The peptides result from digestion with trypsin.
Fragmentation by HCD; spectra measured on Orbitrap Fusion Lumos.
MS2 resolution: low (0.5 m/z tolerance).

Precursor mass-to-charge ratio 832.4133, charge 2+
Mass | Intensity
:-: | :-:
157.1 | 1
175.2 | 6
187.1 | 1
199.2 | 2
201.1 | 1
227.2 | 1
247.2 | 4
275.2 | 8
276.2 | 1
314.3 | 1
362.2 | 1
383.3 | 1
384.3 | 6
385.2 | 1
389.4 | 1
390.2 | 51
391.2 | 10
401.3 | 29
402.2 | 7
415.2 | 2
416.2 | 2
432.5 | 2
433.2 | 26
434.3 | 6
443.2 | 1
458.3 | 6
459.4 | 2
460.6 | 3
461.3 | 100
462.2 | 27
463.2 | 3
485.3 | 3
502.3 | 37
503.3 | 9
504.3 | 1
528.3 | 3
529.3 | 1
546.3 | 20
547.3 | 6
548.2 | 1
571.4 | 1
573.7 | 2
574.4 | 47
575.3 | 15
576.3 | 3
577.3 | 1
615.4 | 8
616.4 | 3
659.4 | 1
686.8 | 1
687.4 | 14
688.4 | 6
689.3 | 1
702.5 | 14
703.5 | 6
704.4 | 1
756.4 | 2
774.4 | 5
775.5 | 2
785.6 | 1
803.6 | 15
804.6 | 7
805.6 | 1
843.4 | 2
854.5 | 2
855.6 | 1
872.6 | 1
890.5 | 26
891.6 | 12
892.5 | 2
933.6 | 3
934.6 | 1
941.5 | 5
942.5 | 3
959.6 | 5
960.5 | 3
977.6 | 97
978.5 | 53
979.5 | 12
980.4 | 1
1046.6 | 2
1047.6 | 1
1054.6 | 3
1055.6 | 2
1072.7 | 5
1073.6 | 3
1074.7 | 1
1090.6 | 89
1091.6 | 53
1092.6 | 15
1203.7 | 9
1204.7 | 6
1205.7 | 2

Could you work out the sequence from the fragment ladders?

The precursor's neutral mass is 1662.812 Da, given m/z 832.4133 and charge 2+.

The y series goes from the C-terminus, and its starting value is water plus a proton (19.018):
y1 175.2: +156.2 = R
y3 401.3: +226.1 = a gap that may be E + P, or L/I + L/I (this step gives no order)
y4 502.3: +101.0 = T
y5 615.4: +113.1 = L/I
y6 702.5: +87.1 = S
y7 803.6: +101.1 = T
y8 890.5: +86.9 = S
y9 977.6: +87.1 = S
y10 1090.6: +113.0 = L/I
y11 1203.7: +113.1 = L/I
From the final y ion to the full peptide (MH+): 460.1 = unidentified residues

b-ion series, N-terminus onward, starting at 1.007 (a proton):
b2 275.2: +274.2 = tentatively H + H
b3 390.2: +115.0 = D
b4 461.3: +71.1 = A
b5 574.4: +113.1 = L/I
b6 687.4: +113.0 = L/I
b7 774.4: +87.0 = S

The steps fix {274.2}DALLSSTSLT{226.1}R, where a mass stands for residues that they leave open. Any L could be I.

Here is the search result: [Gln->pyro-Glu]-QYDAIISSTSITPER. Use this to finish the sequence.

Gap 274.2 -> [Gln->pyro-Glu]-QY (274.095)
Gap 226.1 -> PE (226.095)
The peptide's calculated mass is 1662.810 Da.

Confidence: very high, 99%
Fragment annotation: {"175.2": "y1", "247.2": "a2", "275.2": "b2", "384.3": "y3-NH3", "385.2": "y3-NH3 M+1", "390.2": "b3", "391.2": "b3 M+1", "401.3": "y3", "402.2": "y3 M+1", "433.2": "a4", "461.3": "b4", "462.2": "b4 M+1", "485.3": "y4-NH3", "502.3": "y4", "503.3": "y4 M+1", "546.3": "a5", "574.4": "b5", "575.3": "b5 M+1", "615.4": "y5", "616.4": "y5 M+1", "687.4": "b6", "688.4": "b6 M+1", "702.5": "y6", "703.5": "y6 M+1", "774.4": "b7", "775.5": "b7 M+1", "803.6": "y7", "804.6": "y7 M+1", "890.5": "y8", "891.6": "y8 M+1", "959.6": "y9-H2O", "977.6": "y9", "978.5": "y9 M+1", "1072.7": "y10-H2O", "1090.6": "y10", "1091.6": "y10 M+1", "1203.7": "y11", "1204.7": "y11 M+1"}